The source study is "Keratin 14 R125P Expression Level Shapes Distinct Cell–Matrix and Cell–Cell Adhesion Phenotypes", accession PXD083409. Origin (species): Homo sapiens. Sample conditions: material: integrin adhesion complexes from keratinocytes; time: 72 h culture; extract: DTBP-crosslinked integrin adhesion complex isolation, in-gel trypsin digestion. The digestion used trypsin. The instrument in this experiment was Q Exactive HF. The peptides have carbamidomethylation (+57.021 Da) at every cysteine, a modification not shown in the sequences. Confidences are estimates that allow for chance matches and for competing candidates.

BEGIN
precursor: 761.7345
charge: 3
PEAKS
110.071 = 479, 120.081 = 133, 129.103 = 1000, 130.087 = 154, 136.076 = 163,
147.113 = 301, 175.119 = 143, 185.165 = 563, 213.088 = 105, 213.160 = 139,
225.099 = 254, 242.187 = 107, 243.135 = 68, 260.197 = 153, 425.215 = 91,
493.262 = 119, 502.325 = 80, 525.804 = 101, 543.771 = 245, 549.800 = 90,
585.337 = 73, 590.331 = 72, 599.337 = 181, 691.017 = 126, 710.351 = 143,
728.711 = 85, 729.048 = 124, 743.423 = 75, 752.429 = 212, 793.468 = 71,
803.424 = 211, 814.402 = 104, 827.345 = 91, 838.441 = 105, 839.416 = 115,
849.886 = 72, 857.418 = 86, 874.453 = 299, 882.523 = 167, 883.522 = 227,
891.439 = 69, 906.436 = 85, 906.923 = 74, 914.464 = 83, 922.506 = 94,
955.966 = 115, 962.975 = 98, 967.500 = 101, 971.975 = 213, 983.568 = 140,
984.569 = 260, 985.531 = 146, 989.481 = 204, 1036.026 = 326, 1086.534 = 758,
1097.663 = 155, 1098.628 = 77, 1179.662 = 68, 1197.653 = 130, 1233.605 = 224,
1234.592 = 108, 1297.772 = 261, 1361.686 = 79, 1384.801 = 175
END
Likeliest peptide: VLKDSLHEKFPDAGEDELLK, confident
Modifications: none
Chemical formula: C102H163N25O34
Backbone bonds with an ion: 15 of 19
Source protein: Ras GTPase-activating-like protein IQGAP1 (IQGAP1, P46940)
Residues the ladder does not order: S5-L6, H7-E8, G14-D16
Fragment assignments:
110.071: Imm-H
120.081: Imm-F
129.103: y(1)-H2O
130.087: y(1)-NH3
147.113: y(1)
185.165: a(2)
213.088: PD internal
213.160: b(2)
242.187: y(2)-H2O
243.135: EL internal
260.197: y(2)
502.325: y(4)
525.804: b(9)++
543.771: y(10)++
590.331: b(10)-H2O++
599.337: b(10)++
691.017: y(18)+++
728.711: y(19)+++
729.048: y(19)+++ isotope
803.424: y(7)
814.402: y(14)++
857.418: y(8)-NH3
874.453: y(8)
891.439: b(16)++
914.464: y(16)++
922.506: b(8)
955.966: b(17)++
962.975: y(17)-H2O++
971.975: y(17)++
989.481: y(9)
1036.026: y(18)++
1086.534: y(10)
1179.662: b(10)-H2O
1197.653: b(10)
1233.605: y(11)
1361.686: y(12)